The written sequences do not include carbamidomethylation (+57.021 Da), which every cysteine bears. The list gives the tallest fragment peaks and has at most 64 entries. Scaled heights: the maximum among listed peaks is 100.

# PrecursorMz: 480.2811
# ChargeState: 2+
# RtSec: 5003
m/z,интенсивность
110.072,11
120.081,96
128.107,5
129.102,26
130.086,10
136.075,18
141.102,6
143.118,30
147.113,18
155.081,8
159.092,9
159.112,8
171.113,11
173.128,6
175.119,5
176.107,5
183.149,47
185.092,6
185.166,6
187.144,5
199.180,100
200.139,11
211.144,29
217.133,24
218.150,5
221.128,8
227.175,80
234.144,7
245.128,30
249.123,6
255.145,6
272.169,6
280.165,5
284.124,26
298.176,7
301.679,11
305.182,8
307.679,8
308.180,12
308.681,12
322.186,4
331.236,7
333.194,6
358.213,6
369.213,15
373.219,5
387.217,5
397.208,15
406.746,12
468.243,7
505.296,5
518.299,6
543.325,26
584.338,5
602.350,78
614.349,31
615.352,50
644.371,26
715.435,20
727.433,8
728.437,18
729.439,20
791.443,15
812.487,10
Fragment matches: 147.11 = y1 +K, 234.14 = y2 +S, 305.18 = y3 +A, 505.30 = y5 +SI, 602.35 = y6 +P, 301.68 = y6(2+), 715.44 = y7 +L, 812.49 = y8 +P, 406.75 = y8(2+), 245.13 = b2 +FP, 358.21 = b3 +L, 129.10 = y1-H2O, 130.09 = y1-NH3, 584.34 = y6-H2O, 217.13 = a2, 280.17 = int. LPS-H2O, 298.18 = int. LPS, 369.21 = int. PSIA, 120.08 = F immonium
Potential peptides:
1. FPLPSIASK - 99%
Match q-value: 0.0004
From protein: Small subunit processome component 20 homolog (Utp20, Q5XG71)
Observed mass: 958.548 Da

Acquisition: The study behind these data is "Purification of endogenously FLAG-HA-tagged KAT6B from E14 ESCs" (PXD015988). Sample source (organism): Mus musculus. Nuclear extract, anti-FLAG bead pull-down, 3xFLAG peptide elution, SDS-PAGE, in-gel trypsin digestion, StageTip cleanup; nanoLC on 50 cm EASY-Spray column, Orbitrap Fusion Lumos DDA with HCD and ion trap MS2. Conditions of this sample: strain: E14 embryonic stem cells; material: nuclear extract; genotype: endogenous N-terminal FLAG-HA-tagged Kat6b; treatment: FLAG affinity purification, bait KAT6B; extract: anti-FLAG pull-down eluate, in-gel trypsin digest. Protease used: trypsin. Precursors were fragmented using HCD; instrument: Orbitrap Fusion Lumos.